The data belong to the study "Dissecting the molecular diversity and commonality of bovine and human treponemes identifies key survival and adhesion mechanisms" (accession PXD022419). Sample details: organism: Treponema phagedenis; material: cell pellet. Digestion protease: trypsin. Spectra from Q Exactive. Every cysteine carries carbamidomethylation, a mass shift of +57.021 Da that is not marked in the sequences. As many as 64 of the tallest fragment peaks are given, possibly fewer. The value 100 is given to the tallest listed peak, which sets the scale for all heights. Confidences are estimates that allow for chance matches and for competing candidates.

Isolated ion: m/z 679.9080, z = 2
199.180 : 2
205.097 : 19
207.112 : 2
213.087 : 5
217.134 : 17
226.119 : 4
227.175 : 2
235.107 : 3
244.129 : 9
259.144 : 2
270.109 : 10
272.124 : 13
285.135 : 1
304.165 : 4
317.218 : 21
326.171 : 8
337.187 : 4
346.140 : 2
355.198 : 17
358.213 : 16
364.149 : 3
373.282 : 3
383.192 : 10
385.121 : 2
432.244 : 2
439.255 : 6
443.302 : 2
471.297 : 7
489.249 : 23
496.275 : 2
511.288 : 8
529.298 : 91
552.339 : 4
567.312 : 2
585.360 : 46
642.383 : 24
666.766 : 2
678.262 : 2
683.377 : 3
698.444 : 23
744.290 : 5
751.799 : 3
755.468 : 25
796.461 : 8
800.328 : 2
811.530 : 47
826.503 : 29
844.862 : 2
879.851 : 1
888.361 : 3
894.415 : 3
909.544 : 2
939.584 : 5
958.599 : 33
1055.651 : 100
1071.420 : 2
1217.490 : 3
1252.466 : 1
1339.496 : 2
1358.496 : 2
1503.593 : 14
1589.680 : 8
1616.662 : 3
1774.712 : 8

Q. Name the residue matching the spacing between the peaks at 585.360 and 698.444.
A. The match is leucine or isoleucine (L/I): gap 113.084, residue mass 113.084.

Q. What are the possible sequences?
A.
1) GFVPFILPDLIK | 0.99

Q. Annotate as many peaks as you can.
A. 199.180: int IL-CO; 205.097: b2; 213.087: int PD; 227.175: int IL; 304.165: b3; 326.171: int LPD; 358.213: int PFI; 373.282: y3; 439.255: int ILPD; 471.297: int PFIL; 585.360: y5; 683.377: int PFILPD; 698.444: y6; 811.530: y7; 958.599: y8; 1055.651: y9

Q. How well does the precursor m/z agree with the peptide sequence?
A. The calculated m/z equals 679.9078; accordingly, the error equals +0.4 ppm.

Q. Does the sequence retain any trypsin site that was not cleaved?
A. No missed cleavages.

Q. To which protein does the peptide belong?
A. Biotin transporter (HMPREF9195_01709, A0AA87TEA2, Treponema medium), residues 148 to 159.